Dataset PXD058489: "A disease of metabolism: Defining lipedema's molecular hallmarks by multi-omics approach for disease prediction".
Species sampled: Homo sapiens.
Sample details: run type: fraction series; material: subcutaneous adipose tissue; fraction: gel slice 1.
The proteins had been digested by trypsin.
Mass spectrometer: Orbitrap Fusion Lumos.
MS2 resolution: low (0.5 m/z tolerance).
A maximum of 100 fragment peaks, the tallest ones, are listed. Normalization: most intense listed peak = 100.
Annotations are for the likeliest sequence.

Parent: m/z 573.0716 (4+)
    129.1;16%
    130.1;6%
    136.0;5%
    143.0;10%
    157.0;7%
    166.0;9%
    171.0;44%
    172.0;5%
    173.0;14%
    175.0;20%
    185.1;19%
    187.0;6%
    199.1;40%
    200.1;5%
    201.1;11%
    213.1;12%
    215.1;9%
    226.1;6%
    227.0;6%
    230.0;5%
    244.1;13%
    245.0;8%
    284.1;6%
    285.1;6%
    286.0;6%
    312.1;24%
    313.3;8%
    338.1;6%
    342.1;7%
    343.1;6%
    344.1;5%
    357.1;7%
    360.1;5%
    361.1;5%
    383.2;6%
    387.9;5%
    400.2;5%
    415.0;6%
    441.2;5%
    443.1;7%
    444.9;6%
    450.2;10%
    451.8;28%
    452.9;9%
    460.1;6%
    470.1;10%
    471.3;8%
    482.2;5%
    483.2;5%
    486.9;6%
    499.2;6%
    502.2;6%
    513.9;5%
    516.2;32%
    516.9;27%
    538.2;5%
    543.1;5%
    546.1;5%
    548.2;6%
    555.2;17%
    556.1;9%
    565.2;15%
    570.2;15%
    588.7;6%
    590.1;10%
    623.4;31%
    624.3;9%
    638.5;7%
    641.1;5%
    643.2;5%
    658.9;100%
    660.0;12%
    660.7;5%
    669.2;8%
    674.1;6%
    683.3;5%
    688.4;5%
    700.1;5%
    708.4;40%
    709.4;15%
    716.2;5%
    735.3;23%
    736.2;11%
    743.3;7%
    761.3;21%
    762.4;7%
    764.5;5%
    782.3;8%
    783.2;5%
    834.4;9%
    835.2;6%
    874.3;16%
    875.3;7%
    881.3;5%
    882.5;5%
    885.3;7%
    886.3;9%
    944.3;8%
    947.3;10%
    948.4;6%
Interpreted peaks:
* 136.0 = imm(Y)
* 175.0 = y1
* 244.1 = b2
* 338.1 = y2
* 357.1 = b3
* 451.8 = y7²⁺
* 470.1 = b4
* 516.2 = y8²⁺
* 548.2 = y4
* 623.4 = y10²⁺
* 658.9 = y11²⁺
* 674.1 = b6
* 708.4 = y12²⁺
* 761.3 = b7
* 762.4 = b7 isotope
* 874.3 = b8
* 875.3 = b8 isotope
Proposed peptide: KDLLFGSIVAVDEPTRPIYR, probability 99%
Modified residues: none | Elemental formula: C105H169N27O30 | Precursor mass error: +1.9 ppm | Explained intensity: 32% | Protein match: Chondroitin sulfate proteoglycan 4 (CSPG4, Q6UVK1) | Protein positions: 1061-1080 | Observed mass: 2288.257 Da | Stretches of unproven order: K1-D2, F5-G6, V11-D12, P14-R16, P17-I18